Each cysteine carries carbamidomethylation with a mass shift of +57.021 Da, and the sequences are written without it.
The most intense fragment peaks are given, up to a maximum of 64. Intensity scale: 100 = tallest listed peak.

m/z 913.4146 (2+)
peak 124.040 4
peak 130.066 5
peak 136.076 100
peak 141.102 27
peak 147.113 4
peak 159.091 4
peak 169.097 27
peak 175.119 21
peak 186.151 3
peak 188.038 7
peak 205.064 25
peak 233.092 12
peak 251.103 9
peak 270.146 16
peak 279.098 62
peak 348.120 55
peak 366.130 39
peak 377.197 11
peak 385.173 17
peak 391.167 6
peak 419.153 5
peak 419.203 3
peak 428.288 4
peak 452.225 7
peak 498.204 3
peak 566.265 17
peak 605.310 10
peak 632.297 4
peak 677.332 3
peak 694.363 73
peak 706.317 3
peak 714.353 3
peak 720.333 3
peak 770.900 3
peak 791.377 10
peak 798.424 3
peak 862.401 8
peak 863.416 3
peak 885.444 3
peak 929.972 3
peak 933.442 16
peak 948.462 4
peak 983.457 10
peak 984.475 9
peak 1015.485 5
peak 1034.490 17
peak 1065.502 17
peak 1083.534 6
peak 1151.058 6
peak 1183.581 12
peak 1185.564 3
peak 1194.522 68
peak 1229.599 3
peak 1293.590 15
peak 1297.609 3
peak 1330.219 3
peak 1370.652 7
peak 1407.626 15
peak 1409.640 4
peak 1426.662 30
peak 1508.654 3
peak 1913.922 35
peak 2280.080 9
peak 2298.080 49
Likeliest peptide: GM[+15.9949]LTNVCTAAADIN[+0.9840]MAR
ID confidence: highly likely, 95%
Next best: nothing close
Mods: oxidation on M2 and deamidation on N14
Formula: C72H124N22O27S3
Precursor error: -1.2 ppm
Intensity explained: 23%
Protein match: Glycerol-3-phosphate dehydrogenase [NAD(+)], glycosomal (GPD, P90593)
Location: 156-172
Organism: Trypanosoma brucei
Neutral mass: 1824.815 Da
Residues whose order the peaks leave open: G1-M2, I13-N14, M15-A16
Peaks accounted for: {"175.119": "y1", "205.064": "b2", "377.197": "y3", "419.203": "b4", "605.310": "y5", "632.297": "b6", "720.333": "y6", "791.377": "y7", "862.401": "y8", "933.442": "y9", "1034.490": "y10", "1194.522": "y11", "1293.590": "y12", "1407.626": "y13", "1508.654": "y14"}

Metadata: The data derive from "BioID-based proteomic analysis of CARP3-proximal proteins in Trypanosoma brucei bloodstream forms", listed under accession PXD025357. The biological source of the sample is Trypanosoma brucei. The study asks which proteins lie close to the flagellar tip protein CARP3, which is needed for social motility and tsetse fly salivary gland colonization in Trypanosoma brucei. Sample details: material: cells; time: bloodstream form. Protease: trypsin. Acquisition instrument: Q Exactive. The peak lists were processed by MaxQuant, which moves fragments of known charge to their 1+ m/z.